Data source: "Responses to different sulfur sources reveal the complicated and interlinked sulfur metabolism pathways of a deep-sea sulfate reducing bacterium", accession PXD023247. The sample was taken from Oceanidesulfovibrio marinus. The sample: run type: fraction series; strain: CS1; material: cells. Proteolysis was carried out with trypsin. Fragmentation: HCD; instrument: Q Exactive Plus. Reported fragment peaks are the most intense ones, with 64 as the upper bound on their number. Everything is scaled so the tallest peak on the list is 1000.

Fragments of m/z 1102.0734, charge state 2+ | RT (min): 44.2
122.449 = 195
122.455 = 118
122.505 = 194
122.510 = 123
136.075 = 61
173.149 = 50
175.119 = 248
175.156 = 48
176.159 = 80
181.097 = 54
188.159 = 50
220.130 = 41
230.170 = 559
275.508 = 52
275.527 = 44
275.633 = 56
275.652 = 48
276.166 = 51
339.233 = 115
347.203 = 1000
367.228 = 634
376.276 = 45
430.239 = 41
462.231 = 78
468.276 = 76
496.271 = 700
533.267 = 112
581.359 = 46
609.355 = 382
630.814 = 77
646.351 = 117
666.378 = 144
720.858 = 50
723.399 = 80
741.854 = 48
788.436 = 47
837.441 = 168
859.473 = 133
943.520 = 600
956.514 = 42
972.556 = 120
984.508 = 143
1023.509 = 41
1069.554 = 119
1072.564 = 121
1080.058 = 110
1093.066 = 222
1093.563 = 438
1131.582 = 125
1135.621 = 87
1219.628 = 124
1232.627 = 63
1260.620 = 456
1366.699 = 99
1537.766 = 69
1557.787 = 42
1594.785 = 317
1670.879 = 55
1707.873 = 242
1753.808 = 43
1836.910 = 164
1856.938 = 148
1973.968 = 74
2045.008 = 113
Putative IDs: {"(+229.16)-HELGGNFFEPTVLADATR": "very strong"}
Elemental formula: C96[13C]4H152N25[15N]O30; Calculated mass: 2202.1272 Da; Mass error: +2.3 ppm; Explained intensity: 78%; Bond coverage: 15 of 17; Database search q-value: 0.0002; Precursor neutral mass: 2202.132 Da
Annotated peaks:
y3 347.203
b2 496.271
b1 367.228
y9 943.520
tag ion 230.170
b9 1260.620
parent-NH3²⁺ 1093.563
b3 609.355
y15 1594.785
y1 175.119
y16 1707.873
parent-H2O²⁺ 1093.066
b6 837.441
y17 1836.910
b15 1856.938
b4 666.378
b7 984.508
b8 1131.582
y11 1219.628
y10 1072.564
y6 646.351
a1 339.233
y5 533.267
y12 1366.699
b5 723.399
y4 462.231
b9²⁺ 630.814
a2 468.276
y14 1537.766
a9 1232.627
b13 1670.879
y2 276.166
b11-H2O²⁺ 720.858
a3 581.359
a7 956.514
b12 1557.787